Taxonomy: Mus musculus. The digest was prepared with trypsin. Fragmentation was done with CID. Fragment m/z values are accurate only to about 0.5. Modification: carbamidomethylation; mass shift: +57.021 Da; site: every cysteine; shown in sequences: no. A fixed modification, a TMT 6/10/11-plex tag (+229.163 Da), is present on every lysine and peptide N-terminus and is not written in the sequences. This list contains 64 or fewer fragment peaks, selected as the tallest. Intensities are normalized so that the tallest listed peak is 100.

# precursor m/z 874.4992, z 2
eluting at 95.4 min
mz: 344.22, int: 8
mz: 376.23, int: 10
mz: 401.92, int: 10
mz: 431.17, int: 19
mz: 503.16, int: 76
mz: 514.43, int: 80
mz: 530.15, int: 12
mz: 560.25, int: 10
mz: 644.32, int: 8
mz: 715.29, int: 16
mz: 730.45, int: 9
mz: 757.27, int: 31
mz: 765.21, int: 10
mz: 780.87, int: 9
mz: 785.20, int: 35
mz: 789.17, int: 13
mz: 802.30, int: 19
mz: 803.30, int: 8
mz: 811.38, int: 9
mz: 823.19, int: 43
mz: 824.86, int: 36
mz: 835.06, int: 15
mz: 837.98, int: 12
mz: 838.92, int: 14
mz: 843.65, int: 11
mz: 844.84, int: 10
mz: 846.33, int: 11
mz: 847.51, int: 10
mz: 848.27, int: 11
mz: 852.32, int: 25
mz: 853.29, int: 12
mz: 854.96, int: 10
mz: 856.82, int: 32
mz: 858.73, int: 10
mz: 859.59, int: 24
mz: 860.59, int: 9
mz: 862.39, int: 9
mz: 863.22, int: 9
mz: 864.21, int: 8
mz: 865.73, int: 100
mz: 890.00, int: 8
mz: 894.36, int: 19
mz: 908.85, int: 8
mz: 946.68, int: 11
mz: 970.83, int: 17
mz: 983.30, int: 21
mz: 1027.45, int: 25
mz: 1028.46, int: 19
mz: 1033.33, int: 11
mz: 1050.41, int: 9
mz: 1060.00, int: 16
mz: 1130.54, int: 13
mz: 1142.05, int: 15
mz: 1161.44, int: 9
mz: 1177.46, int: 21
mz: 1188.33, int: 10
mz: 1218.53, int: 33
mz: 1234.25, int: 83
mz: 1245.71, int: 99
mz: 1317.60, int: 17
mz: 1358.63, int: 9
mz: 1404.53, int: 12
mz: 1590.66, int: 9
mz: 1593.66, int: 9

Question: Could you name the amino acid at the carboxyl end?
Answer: Arginine, R.

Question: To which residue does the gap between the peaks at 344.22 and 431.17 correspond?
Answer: The interval measures 86.95 and matches serine (S), residue mass 87.03.

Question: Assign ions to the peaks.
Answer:
ion	m/z
y(4)	503.16
y(6) +FD	765.21
y(10)	1161.44
y(11) +G	1218.53
y(12) +V	1317.60
y(13) +S	1404.53
b(1) +N	344.22
b(2) +S	431.17
b(3) +V	530.15
b(5) +GG	644.32
b(6) +L	757.27
b(9) +LLF	1130.54
b(10) +D	1245.71
b(11) +I	1358.63
b(7)-H2O	852.32
p-H2O 2+	865.73
b(7)-H2O 13C	853.29

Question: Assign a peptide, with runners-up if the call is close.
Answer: NSVGGLLLFDITNR (confident)

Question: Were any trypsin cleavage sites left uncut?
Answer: Zero missed sites.